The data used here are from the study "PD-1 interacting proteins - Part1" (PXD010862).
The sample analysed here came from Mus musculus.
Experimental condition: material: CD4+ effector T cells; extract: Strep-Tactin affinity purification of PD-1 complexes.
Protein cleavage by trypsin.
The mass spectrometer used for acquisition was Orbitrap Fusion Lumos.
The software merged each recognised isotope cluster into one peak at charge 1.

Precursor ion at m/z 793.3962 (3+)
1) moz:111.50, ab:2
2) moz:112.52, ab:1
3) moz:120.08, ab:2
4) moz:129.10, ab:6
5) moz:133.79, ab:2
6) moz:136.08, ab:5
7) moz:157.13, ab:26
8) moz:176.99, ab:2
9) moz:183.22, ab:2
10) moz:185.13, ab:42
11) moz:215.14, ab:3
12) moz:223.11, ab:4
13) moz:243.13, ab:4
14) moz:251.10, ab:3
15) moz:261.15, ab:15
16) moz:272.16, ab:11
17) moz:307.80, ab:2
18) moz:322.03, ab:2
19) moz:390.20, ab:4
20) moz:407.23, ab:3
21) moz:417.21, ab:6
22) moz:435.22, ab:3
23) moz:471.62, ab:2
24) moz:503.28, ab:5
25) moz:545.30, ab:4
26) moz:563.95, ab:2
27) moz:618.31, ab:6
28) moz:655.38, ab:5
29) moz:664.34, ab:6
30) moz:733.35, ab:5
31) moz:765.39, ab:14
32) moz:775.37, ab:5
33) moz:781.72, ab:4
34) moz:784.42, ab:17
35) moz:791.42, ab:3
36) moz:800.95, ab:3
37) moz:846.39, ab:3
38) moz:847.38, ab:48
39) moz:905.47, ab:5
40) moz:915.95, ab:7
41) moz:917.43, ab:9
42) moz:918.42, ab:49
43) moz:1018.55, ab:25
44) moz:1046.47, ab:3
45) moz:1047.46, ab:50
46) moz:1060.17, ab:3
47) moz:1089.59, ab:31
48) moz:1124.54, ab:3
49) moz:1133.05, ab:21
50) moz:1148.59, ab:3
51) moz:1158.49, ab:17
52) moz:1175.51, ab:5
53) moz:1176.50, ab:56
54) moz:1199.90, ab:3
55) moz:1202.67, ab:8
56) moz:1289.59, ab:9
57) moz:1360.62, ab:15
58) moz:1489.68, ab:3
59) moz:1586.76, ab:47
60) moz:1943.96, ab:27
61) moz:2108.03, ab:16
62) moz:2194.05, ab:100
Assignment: LASYLDKVQALEEANN(+0.98)DLENK (confidence 0.90); LASYLDKVQALEEAN(+0.98)NDLENK (confidence 0.05)
Too few site-determining ions to place the modification firmly.
Elemental formula: C102H164N26O39
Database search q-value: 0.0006
Source protein: Keratin, type I cytoskeletal 9 (KRT9, P35527)
Protein positions: 164-184
Observed mass: 2377.167 Da
Order taken from the database: D6-K7, V8-Q9, N20-K21
Labelled peaks for the leading candidate: 261.15 y2; 390.20 y3; 503.28 y4; 618.31 y5; 733.35 y6; 847.38 y7; 918.42 y8; 1047.46 y9; 1176.50 y10; 1289.59 y11; 1360.62 y12; 915.95 y16++; 1943.96 y17; 2194.05 y19; 1133.05 y20++; 185.13 b2; 272.16 b3; 435.22 b4; 791.42 b7; 1018.55 b9; 1089.59 b10; 545.30 b10++; 1202.67 b11; 129.10 y1-H2O; 1158.49 y10-H2O; 1124.54 y20-NH3++; 417.21 b4-H2O; 157.13 a2; 407.23 a4; 215.14 internal-LE-CO; 223.11 internal-SY-CO; 243.13 internal-LE; 251.10 internal-SY; 136.08 Imm-Y